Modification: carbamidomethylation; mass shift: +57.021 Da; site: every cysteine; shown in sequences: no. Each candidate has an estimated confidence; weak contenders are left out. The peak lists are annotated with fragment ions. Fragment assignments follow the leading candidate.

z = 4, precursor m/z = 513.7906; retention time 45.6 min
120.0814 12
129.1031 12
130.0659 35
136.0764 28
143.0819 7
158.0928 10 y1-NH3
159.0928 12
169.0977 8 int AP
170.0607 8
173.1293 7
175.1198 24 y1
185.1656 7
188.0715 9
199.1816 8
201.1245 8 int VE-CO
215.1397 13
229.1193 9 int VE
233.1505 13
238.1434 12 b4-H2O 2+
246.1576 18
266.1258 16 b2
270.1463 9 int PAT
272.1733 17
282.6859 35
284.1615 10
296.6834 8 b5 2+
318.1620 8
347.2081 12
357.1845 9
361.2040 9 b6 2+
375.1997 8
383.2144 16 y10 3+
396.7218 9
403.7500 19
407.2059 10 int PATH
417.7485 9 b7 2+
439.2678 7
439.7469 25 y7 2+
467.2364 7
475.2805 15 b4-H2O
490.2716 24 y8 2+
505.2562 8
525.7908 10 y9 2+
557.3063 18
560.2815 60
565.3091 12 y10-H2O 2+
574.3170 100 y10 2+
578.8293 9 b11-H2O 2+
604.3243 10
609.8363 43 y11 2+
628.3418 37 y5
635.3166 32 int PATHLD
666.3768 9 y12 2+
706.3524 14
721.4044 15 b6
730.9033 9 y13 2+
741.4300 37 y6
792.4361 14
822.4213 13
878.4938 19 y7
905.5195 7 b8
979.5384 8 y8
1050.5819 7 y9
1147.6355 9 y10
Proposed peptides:
1. HQKVVEIAPATHLDPQLR, probability 99%
Theoretical neutral mass: 2051.1276 Da
Mass error: +2.8 ppm
Intensity explained: 55%
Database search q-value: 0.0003
Measured neutral mass: 2051.133 Da
Stretches of unproven order: H1-Q2, K3-V5, D14-L17

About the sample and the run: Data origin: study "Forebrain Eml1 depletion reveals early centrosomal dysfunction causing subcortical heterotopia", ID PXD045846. The sample was prepared from Mus musculus. Sample conditions: strain: Neuro2A; material: cells; genotype: BioID-EML1 wild type; treatment: biotin; dose: 0.05 mM; extract: streptavidin pull-down of biotinylated proteins. enzyme=trypsin. Note that the data were acquired on Q Exactive with HCD fragmentation.